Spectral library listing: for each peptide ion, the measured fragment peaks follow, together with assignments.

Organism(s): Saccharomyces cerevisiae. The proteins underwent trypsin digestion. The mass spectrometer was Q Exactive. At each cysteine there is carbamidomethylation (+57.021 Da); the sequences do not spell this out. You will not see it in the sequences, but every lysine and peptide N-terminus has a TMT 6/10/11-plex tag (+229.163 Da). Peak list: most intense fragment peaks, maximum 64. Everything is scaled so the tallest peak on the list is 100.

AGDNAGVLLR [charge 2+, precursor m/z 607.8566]
```text
110.072(11)
112.087(6) R-NH3 immonium
115.087(5)
116.071(9)
136.076(14)
156.077(4)
156.113(6)
158.093(9) y1-NH3
173.150(7)
175.119(65) y1
176.160(10)
183.150(7)
186.153(6)
188.160(10)
200.140(9)
211.145(6)
228.511(8)
230.171(100) tag ion
233.129(6)
248.181(6)
271.177(11) y2-NH3
273.213(6) a1
288.204(5) y2
301.208(5) b1
315.260(12)
330.235(8) a2
343.255(13)
345.198(7)
358.230(14) b2
368.230(12)
376.276(16)
386.261(4)
429.267(6)
439.231(5)
473.257(15) b3
528.336(5)
562.340(5)
571.357(19)
587.299(9) b4
598.856(5) precursor-H2O++
628.370(4)
643.363(17)
644.366(18)
658.337(5) b5
686.406(4)
715.359(35) b6
742.462(20) y7
743.434(5)
774.417(5)
786.430(11) a7
814.427(21) b7
829.462(4)
830.465(10)
857.491(8) y8
870.526(8)
872.476(10)
914.509(6) y9
927.513(13) b8
985.547(11)
1039.560(8)
1042.565(6)
1055.582(5)
1056.587(33)
1059.595(33)
```
How sure: 0.99